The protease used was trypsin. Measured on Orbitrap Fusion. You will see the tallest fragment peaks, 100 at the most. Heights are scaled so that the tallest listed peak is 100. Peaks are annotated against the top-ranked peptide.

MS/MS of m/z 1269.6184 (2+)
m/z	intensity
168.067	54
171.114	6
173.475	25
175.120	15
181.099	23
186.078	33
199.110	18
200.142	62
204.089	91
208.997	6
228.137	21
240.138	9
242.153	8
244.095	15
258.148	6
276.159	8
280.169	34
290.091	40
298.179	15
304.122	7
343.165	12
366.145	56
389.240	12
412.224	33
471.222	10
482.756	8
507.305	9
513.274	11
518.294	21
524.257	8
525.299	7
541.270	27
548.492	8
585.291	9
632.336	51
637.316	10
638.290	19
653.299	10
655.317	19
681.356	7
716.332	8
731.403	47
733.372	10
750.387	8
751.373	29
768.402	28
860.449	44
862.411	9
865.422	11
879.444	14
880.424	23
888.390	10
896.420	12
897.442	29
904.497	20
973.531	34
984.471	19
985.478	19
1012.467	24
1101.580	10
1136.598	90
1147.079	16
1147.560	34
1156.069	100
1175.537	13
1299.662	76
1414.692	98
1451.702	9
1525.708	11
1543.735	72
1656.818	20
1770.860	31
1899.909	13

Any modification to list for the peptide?
Yes, the peptide is modified: deamidation on N11.

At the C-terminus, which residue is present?
Residue: lysine (K).

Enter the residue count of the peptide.
21 residues.

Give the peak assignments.
1156.069 y19^2; 1414.692 y11; 1136.598 y9; 1299.662 y10; 1543.735 y12; 200.142 a2; 632.336 y5; 731.403 y6; 860.449 y7; 280.169 internal PTV-18; 973.531 y8; 1147.560 y19-17^2; 412.224 internal PTVN; 1770.860 y14; 751.373 b7-17; 768.402 b7; 541.270 internal PTVNE; 181.099 internal PT-18; 228.137 b2; 518.294 y4; 1656.818 y13; 655.317 internal PTVNEN; 199.110 internal PT; 244.095 internal NE; 298.179 internal PTV; 1899.909 y15; 389.240 y3; 343.165 internal VNE; 865.422 b8-17; 471.222 internal NENL; 507.305 b5-18; 750.387 b7-18; 276.159 y2; 258.148 y2-18; 171.114 internal PT-28

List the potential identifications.
NIPTVNENLEN[Deamidated]YYLEVNELEK
Est. probability: 99%
Not ruled out: nothing close

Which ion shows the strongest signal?
mz=1156.069; ion=y19^2; description=the last 19 residues (PTVNENLENYYLEVNELEK), charge 2+

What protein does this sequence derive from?
Lumican (LUM, A0A8D1H059), residues 280 to 300 (shared; other genes: 2).

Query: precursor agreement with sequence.
A theoretical m/z of 1269.6159 puts the error at +1.9 ppm.

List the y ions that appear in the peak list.
y2, y3, y4, y5, y6, y7, y8, y9, y10, y11, y12, y13, y14, y15 and y19.